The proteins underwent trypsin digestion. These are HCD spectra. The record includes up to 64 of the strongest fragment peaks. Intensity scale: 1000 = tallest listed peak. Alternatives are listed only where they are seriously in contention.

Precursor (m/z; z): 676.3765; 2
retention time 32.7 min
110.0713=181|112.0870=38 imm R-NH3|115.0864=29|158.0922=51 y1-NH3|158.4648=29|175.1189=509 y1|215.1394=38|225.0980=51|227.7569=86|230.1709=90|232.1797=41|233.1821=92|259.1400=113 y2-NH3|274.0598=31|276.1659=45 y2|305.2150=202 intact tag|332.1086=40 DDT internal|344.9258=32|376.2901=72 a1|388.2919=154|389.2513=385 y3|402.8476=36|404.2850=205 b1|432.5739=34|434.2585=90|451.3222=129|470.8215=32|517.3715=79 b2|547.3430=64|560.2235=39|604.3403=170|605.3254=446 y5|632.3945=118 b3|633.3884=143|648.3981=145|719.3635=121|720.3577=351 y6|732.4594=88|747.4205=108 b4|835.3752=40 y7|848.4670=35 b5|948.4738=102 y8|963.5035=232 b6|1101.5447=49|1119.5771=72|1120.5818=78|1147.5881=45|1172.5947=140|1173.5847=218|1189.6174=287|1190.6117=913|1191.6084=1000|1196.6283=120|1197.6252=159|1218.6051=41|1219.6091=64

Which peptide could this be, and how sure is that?
1) (+304.21)-VIDDTN(+0.98)ITR, probability 99%

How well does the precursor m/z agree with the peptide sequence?
A theoretical m/z of 676.3731 puts the error at +5.1 ppm.

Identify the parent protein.
Keratin, type I cytoskeletal 18 (KRT18, P05783), residues 188 to 196.